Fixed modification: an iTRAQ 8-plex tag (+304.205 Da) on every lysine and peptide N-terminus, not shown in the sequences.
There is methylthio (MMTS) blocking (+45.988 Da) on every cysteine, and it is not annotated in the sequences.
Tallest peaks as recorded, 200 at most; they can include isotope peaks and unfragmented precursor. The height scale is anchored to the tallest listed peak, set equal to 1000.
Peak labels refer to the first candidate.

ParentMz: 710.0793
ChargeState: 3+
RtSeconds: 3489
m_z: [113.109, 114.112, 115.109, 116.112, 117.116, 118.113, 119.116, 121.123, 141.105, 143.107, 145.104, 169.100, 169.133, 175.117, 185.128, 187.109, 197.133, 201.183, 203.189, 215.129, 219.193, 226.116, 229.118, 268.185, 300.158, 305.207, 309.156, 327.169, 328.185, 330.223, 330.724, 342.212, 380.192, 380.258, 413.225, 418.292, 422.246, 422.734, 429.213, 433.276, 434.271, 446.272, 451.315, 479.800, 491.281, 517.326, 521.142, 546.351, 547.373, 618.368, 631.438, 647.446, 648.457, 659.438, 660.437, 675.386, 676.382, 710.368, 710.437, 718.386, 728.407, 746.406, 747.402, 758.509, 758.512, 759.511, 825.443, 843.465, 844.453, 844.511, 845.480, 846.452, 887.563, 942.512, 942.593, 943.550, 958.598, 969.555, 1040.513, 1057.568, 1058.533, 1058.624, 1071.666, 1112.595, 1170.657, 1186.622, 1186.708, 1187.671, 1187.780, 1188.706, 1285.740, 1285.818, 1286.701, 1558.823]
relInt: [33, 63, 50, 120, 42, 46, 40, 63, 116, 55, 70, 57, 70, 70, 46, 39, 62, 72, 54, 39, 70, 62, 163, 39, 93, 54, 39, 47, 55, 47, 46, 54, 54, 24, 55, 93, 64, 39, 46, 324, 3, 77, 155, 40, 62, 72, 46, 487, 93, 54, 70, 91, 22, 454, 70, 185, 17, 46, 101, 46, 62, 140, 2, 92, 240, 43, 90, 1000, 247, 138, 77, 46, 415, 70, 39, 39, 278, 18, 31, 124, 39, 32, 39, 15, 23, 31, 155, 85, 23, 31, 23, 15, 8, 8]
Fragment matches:
- y(1), 175.117
- y(4), 446.272
- y(6), 618.368
- y(7), 675.386
- y(8), 746.406
- y(9), 843.465
- y(9)++, 422.246
- y(11), 1057.568
- y(12), 1170.657
- b(1), 433.276
- b(2), 546.351
- b(3), 659.438
- b(4), 758.509
- b(5), 887.563
- b(6), 958.598
- b(7), 1071.666
- b(8), 1186.708
- y(4)-NH3++, 215.129
- y(8)-H2O, 728.407
- y(9)-H2O, 825.443
- y(9)-H2O++, 413.225
- a(3), 631.438
- internal-AI, 185.128
- internal-VE, 229.118
- internal-VEA, 300.158
- internal-PAGT, 327.169
- internal-IDV, 328.185
- reporter ion, 113.109
- reporter ion, 114.112
- reporter ion, 115.109
- reporter ion, 116.112
- reporter ion, 117.116
- reporter ion, 118.113
- reporter ion, 119.116
- reporter ion, 121.123
- b(3) isotope, 660.437
- y(8) isotope, 747.402
- b(4) isotope, 759.511
Best match: QLLVEAIDVPAGTATLGR (very strong)
Molecular formula: C87[13C]7H162N25[15N]O29; Precursor mass error: -2.1 ppm; Organism: Homo sapiens

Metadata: This one is from Homo sapiens. Conditions of this sample: strain: Calu-3; material: cells. The proteins underwent trypsin digestion. Data acquired on TripleTOF 5600.